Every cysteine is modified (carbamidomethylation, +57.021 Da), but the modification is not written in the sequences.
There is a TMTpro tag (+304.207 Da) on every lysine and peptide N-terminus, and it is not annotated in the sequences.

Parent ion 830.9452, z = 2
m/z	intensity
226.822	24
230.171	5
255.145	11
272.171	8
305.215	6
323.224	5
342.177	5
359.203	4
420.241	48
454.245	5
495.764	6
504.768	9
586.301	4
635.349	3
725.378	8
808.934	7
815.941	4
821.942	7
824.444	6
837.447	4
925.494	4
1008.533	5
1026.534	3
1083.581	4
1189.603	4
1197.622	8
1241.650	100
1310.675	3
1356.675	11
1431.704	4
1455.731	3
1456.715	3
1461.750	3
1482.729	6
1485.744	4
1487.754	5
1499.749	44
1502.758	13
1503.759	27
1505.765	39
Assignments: [(272.171, "y2"), (359.203, "y3"), (635.349, "y5"), (837.447, "y7"), (1083.581, "y9"), (1241.650, "y11"), (420.241, "b1"), (725.378, "b4"), (824.444, "b5"), (925.494, "b6"), (1026.534, "b7"), (1189.603, "b8"), (255.145, "y2-NH3"), (342.177, "y3-NH3"), (1008.533, "b7-H2O"), (821.942, "parent-H2O++"), (305.215, "whole tag")]
Assignment: N[Deamidated]GTFVTTYLSPR
Est. probability: 99%
Modified residues: deamidation on N1
Calculated mass: 1659.8793 Da
Intensity explained: 48%
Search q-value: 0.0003
Stretches of unproven order: G2-T3, P11-R12

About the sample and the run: Protease used: trypsin. Measurements were performed with Orbitrap Fusion Lumos as the instrument.